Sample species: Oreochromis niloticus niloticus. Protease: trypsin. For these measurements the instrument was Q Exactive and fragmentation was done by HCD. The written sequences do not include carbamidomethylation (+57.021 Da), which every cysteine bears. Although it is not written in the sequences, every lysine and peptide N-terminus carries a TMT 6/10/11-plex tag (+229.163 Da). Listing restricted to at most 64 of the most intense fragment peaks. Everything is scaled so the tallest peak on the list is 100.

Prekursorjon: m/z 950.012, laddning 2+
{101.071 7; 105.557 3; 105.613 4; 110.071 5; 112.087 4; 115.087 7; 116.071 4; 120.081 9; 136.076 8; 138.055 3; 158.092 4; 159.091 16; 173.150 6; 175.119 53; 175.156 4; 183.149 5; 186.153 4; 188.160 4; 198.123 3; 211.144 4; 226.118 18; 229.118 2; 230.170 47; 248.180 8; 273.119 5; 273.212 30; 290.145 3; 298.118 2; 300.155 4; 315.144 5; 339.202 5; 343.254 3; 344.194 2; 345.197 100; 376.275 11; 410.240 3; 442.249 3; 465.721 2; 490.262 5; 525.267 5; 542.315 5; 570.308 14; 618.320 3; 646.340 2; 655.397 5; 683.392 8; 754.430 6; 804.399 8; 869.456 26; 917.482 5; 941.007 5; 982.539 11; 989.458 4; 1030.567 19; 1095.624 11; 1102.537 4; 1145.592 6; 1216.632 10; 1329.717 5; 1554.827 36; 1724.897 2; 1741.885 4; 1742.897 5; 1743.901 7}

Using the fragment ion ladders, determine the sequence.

The 2+ precursor ion, m/z 950.012, has neutral mass 1898.009 Da.

Take water plus a proton (19.018) as the start and read the y series from the C-terminus:
y1 175.119: +156.101 = R
y2 290.145: +115.026 = D
y4 490.262: +200.117 = a gap that may be L/I + S, or T + V (this step gives no order)
y5 618.320: +128.058 = Q
y6 804.399: +186.079 = W
y7 917.482: +113.083 = L/I
y8 1030.567: +113.085 = L/I
y9 1145.592: +115.025 = D
y10 1216.632: +71.040 = A
y11 1329.717: +113.085 = L/I
y13 1554.827: +225.110 = a gap that may be P + Q (this step gives no order)
MH+ minus the last y ion: 344.19 = D with the terminal +229.16

b series from the N-terminal end, starting value H+ (1.007):
b1 345.197: +344.190 = D with the terminal +229.16
b2 442.249: +97.052 = P
b3 570.308: +128.059 = Q
b4 683.392: +113.084 = L/I
b5 754.430: +71.038 = A
b6 869.456: +115.026 = D
b7 982.539: +113.083 = L/I
b8 1095.624: +113.085 = L/I
b? 1724.897: +629.273 = a gap that this step does not resolve
The last b ion falls 156.11 short of MH+ minus water, which corresponds to R

Combined: DPQLADLLWQ(200.117 Da)DR. These steps give only the mass of each gap. Read L as L or I.

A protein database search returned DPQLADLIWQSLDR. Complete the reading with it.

SL weighs 200.116, for the gap of 200.117.
Peptide mass: 1898.010 Da (calculated).

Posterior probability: 99%
Ions assigned: 101.071 -> imm. Q; 112.087 -> imm. R-17; 158.092 -> y1-17; 159.091 -> imm. W; 175.119 -> y1; 198.123 -> PQ-28 internal; 226.118 -> PQ internal; 229.118 -> DL internal; 230.170 -> whole tag; 273.119 -> y2-17; 290.145 -> y2; 300.155 -> LAD internal; 315.144 -> WQ internal; 339.202 -> PQL internal; 345.197 -> b1; 410.240 -> PQLA internal; 442.249 -> b2; 490.262 -> y4; 525.267 -> PQLAD internal; 542.315 -> a3; 570.308 -> b3; 618.320 -> y5; 655.397 -> a4; 683.392 -> b4; 754.430 -> b5; 804.399 -> y6; 869.456 -> b6; 917.482 -> y7; 941.007 -> prec-18^2; 982.539 -> b7; 1030.567 -> y8; 1095.624 -> b8; 1145.592 -> y9; 1216.632 -> y10; 1329.717 -> y11; 1554.827 -> y13; 1724.897 -> b13